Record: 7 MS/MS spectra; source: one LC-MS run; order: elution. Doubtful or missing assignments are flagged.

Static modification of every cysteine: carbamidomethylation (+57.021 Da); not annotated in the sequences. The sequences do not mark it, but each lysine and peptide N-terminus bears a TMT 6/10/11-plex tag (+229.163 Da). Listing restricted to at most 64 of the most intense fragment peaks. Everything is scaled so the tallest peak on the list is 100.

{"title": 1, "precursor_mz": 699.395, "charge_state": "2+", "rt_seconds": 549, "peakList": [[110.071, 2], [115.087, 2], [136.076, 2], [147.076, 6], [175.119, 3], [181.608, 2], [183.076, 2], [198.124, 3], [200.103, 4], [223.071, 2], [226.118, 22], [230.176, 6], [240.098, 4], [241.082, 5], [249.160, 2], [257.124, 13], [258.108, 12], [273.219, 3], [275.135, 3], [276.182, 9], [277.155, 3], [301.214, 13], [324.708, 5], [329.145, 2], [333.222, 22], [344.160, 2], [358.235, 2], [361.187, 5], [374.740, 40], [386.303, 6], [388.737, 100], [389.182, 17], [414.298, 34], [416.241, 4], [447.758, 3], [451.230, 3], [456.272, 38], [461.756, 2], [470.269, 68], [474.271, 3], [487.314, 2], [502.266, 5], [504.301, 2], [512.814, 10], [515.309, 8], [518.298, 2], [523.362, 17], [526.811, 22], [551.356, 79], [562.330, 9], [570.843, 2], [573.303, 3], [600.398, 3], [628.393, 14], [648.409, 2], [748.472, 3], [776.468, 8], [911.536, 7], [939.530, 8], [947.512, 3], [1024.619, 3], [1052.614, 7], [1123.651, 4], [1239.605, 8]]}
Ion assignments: [(110.071, "imm H"), (136.076, "imm Y"), (147.076, "y1"), (198.124, "internal-PQ-CO"), (200.103, "internal-AQ"), (226.118, "internal-PQ"), (249.160, "internal-YL-CO"), (257.124, "y2-H2O"), (258.108, "y2-NH3"), (275.135, "y2"), (277.155, "internal-YL"), (329.145, "y3-NH3"), (386.303, "a2"), (388.737, "b5++"), (389.182, "internal-PQY"), (414.298, "b2"), (461.756, "b6-NH3++"), (470.269, "b6++"), (502.266, "internal-PQYL"), (518.298, "b7-NH3++"), (523.362, "a3"), (526.811, "b7++"), (551.356, "b3"), (562.330, "b8++"), (573.303, "internal-PQYLA"), (648.409, "b4"), (748.472, "a5"), (776.468, "b5"), (911.536, "a6"), (939.530, "b6"), (1024.619, "a7"), (1052.614, "b7"), (1123.651, "b8")]
Proposed peptides:
* AIHPQYLAQQ	secure
Backbone bonds with an ion: 8 of 9; Source protein: Pyruvate dehydrogenase [ubiquinone] (poxB, P07003); Residues the ladder does not order: A1-I2

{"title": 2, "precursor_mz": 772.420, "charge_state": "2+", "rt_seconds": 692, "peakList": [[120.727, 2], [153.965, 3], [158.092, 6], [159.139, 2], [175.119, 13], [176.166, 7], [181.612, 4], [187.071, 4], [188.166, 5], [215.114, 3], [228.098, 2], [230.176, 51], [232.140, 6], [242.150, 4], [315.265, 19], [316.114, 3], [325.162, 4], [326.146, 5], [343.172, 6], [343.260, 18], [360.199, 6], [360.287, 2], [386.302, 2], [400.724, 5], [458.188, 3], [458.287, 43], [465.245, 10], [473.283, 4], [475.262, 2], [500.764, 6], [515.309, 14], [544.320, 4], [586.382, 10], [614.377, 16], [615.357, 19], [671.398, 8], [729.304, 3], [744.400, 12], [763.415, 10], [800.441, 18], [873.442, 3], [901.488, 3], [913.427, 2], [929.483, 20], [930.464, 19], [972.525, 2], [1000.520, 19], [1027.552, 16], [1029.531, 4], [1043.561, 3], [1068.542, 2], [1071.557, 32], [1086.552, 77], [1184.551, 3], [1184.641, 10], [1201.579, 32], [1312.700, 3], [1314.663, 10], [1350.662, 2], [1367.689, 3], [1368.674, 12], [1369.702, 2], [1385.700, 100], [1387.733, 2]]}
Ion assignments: [(158.092, "y1-NH3"), (175.119, "y1"), (187.071, "internal-GE"), (215.114, "y2-NH3"), (232.140, "y2"), (242.150, "internal-IQ"), (315.265, "a1"), (316.114, "internal-GEE"), (343.172, "y3-NH3"), (343.260, "b1"), (360.199, "y3"), (458.287, "b2"), (473.283, "y4"), (515.309, "b3"), (544.320, "y5"), (614.377, "b4"), (615.357, "y6"), (671.398, "b5"), (744.400, "y7"), (763.415, "p-H2O++"), (800.441, "b6"), (873.442, "y8"), (901.488, "a7"), (913.427, "y9-NH3"), (929.483, "b7"), (930.464, "y9"), (972.525, "a8"), (1000.520, "b8"), (1029.531, "y10"), (1043.561, "a9"), (1068.542, "y11-H2O"), (1071.557, "b9"), (1086.552, "y11"), (1184.551, "y12-NH3"), (1184.641, "b10"), (1201.579, "y12"), (1312.700, "b11"), (1369.702, "b12")]
Proposed peptides:
* IDGVGEEAAIQGR	secure
Backbone bonds with an ion: 12 of 12; Source protein: Chaperonin GroEL (groEL, P0A6F7); Residues the ladder does not order: none

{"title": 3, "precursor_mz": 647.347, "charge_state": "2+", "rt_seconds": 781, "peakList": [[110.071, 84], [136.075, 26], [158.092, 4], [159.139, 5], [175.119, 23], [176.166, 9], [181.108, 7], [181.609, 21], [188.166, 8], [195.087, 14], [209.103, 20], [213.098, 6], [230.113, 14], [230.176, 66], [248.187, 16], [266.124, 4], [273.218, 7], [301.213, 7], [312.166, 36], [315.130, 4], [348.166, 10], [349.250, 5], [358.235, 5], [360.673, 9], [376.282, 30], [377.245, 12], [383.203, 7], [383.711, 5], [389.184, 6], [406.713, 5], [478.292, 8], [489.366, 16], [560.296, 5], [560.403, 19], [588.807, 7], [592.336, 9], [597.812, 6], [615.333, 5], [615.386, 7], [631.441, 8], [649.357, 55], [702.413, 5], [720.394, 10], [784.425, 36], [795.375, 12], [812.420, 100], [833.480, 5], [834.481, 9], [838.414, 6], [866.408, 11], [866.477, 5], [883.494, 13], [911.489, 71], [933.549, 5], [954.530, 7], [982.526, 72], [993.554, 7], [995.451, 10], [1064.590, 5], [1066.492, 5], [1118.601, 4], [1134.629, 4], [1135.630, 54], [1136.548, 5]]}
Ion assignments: [(110.071, "imm H"), (136.075, "imm Y"), (181.108, "internal-AH-CO"), (195.087, "internal-HG"), (209.103, "internal-AH"), (266.124, "internal-AHG"), (312.166, "y3"), (349.250, "a1"), (377.245, "b1"), (383.203, "y4"), (478.292, "b2"), (560.296, "b8++"), (588.807, "b9++"), (592.336, "b3"), (649.357, "b4"), (784.425, "a5"), (812.420, "b5"), (883.494, "a6"), (911.489, "b6"), (954.530, "a7"), (982.526, "b7")]
Proposed peptides:
* FTNGYVAHGV	secure
Backbone bonds with an ion: 9 of 9; Source protein: Uncharacterized sulfatase YdeN (ydeN, P77318); Residues the ladder does not order: none

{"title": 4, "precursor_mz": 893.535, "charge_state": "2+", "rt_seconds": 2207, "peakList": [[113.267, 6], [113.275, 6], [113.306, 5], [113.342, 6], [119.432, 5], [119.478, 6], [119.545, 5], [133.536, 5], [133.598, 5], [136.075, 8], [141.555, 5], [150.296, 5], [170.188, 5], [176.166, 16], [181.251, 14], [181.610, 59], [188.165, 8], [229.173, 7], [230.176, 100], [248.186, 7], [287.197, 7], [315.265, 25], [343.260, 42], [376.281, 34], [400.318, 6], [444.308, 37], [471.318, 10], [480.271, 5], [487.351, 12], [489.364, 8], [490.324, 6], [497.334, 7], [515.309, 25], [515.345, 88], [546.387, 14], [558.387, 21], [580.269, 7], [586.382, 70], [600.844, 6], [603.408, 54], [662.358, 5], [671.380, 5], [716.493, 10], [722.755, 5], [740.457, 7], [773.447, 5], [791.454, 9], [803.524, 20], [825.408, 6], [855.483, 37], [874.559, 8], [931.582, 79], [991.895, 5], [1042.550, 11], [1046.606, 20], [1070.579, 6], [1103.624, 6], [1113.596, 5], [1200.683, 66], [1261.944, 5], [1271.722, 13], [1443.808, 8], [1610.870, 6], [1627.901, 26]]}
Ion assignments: [(315.265, "a1"), (343.260, "b1"), (376.281, "y1"), (444.308, "b2"), (487.351, "a3"), (489.364, "y2"), (497.334, "b3-H2O"), (515.345, "b3"), (546.387, "y3"), (558.387, "a4"), (586.382, "b4"), (600.844, "y11++"), (603.408, "y4"), (716.493, "y5"), (740.457, "b6"), (803.524, "y6"), (855.483, "b7"), (874.559, "y7"), (931.582, "y8"), (1046.606, "y9"), (1070.579, "b10"), (1103.624, "y10"), (1200.683, "y11"), (1271.722, "y12"), (1443.808, "y14")]
Proposed peptides:
* LTAAPGN[Deamidated]GASIGGLK	secure
Backbone bonds with an ion: 14 of 14; Source protein: Phosphoglucomutase (pgm, P36938); Residues the ladder does not order: none

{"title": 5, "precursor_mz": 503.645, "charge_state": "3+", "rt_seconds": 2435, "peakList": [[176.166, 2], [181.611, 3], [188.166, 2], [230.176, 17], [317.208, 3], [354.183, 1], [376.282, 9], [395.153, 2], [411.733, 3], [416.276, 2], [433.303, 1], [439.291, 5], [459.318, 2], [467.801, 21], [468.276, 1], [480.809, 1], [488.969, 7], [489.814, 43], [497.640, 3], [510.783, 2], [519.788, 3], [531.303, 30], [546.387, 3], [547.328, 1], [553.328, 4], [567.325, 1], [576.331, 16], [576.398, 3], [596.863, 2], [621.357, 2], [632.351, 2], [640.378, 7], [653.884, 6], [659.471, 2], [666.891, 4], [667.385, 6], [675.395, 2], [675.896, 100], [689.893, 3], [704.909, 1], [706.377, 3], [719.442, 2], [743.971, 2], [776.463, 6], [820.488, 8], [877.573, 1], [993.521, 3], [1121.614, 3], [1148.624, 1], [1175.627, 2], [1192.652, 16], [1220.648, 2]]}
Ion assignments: no assignments
Proposed peptides: no reliable match

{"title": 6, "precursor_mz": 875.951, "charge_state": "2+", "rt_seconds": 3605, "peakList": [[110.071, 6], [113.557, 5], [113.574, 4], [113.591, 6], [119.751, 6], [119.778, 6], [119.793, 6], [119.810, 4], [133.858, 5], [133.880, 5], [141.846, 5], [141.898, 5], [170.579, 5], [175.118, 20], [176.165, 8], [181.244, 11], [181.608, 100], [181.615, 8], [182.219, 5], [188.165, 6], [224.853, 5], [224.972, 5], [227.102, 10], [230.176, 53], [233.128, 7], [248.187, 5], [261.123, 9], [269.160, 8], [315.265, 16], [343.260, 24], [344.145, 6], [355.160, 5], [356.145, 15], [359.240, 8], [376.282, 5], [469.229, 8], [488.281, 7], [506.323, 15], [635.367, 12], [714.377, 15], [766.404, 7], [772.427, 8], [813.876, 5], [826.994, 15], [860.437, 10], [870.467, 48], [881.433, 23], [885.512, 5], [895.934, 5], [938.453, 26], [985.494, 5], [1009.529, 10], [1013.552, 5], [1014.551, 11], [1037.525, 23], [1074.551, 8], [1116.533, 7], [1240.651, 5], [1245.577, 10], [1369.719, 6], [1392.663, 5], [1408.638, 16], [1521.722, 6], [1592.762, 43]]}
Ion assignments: [(175.118, "y1"), (315.265, "a1"), (343.260, "b1"), (356.145, "internal-PEE"), (359.240, "y3"), (469.229, "internal-PEEL"), (488.281, "y4"), (506.323, "b2"), (635.367, "b3"), (714.377, "y6"), (766.404, "b4"), (870.467, "y8"), (881.433, "b5"), (938.453, "b6"), (985.494, "y9"), (1009.529, "a7"), (1037.525, "b7"), (1116.533, "y10"), (1245.577, "y11"), (1392.663, "b10"), (1408.638, "y12")]
Proposed peptides:
* LYEMDGVPEELAR	secure
Backbone bonds with an ion: 10 of 12; Source protein: Large ribosomal subunit protein uL16 (rplP, P0ADY9); Residues the ladder does not order: P8-E9, L11-A12

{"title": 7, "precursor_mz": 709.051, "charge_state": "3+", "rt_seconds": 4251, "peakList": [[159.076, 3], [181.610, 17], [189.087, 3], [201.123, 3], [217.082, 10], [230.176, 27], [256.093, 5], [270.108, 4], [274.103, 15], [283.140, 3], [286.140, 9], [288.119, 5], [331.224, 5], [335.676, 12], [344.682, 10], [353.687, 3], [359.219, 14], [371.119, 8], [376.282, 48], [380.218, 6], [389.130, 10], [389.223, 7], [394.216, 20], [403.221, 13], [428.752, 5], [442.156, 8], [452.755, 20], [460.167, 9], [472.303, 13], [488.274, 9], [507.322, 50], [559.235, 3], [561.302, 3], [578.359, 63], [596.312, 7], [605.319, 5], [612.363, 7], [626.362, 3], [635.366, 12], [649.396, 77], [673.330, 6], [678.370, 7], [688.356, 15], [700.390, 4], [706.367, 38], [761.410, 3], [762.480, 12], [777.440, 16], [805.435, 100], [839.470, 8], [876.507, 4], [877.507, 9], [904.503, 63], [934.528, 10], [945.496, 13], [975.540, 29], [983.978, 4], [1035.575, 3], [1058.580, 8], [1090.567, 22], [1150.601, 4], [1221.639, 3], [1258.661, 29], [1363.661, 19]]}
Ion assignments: [(159.076, "internal-TG"), (189.087, "internal-DT-CO"), (201.123, "internal-TV"), (217.082, "internal-DT"), (256.093, "internal-DTG-H2O"), (270.108, "internal-ADT-H2O"), (274.103, "internal-DTG"), (286.140, "internal-VAD"), (288.119, "internal-ADT"), (376.282, "y1"), (389.130, "internal-DTGD"), (507.322, "y2"), (578.359, "y3"), (605.319, "b3"), (649.396, "y4"), (678.370, "a4"), (688.356, "b4-H2O"), (706.367, "b4"), (762.480, "y5"), (777.440, "a5"), (805.435, "b5"), (876.507, "a6"), (877.507, "y6"), (904.503, "b6"), (934.528, "y7"), (975.540, "b7"), (1035.575, "y8"), (1090.567, "b8"), (1150.601, "y9"), (1221.639, "y10"), (1363.661, "b11")]
Proposed peptides:
* Q[Ammonia-loss]YTTVVADTGDIAAMK	favoured

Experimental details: Species of origin: Escherichia coli. Experimental condition: strain: DH5-alpha; material: cell lysate digest; medium: LB broth. Digestion of the proteins employed trypsin. Spectra were recorded on Orbitrap Fusion using HCD fragmentation.